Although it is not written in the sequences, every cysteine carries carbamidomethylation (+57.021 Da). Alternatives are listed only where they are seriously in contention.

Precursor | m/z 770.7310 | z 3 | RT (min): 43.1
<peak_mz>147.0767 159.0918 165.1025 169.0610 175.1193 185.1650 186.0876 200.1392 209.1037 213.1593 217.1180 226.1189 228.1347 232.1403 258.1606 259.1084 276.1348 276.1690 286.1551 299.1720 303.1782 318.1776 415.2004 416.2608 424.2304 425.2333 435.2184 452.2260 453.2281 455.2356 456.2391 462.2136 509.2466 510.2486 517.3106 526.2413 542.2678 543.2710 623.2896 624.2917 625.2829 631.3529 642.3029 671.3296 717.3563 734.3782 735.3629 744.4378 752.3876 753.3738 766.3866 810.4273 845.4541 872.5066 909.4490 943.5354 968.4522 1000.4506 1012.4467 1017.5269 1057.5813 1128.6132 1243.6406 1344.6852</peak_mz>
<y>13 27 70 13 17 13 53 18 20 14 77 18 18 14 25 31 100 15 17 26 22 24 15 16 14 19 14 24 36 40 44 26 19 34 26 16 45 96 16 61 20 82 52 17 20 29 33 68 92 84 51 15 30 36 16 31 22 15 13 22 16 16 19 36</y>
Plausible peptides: {"FQWVEFKTN(+0.98)ANAQINTLAGR at M+1": "90%"}
PTMs: deamidation on N9 | Molecular formula: C104H157N29O31 | Share of listed intensity explained: 35% | Order not fixed by the main ion series: F1-Q2, V4-E5, F6-K7, A12-Q13
Ions assigned: 159.0918 immonium W, 175.1193 y1+, 232.1403 y2+, 259.1084 b2-NH3+, 276.1348 b2+, 286.1551 y3-NH3+, 303.1782 y3+, 415.2004 int. WVE, 416.2608 y4+, 462.2136 b3+, 517.3106 y5+, 543.2710 b4-H2O+, 631.3529 y6+, 744.4378 y7+, 810.4273 y15++, 943.5354 y9+, 1017.5269 y18++, 1057.5813 y10+, 1128.6132 y11+, 1243.6406 y12+, 1344.6852 y13+

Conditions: The analysed material came from Arabidopsis thaliana. The sample: strain: Columbia-0; material: germinating seeds; genotype: wild type; extract: total protein, chloroform/methanol precipitation, tryptic digest. Proteins were subjected to digestion with trypsin. How were the spectra acquired? On Q Exactive HF, using HCD.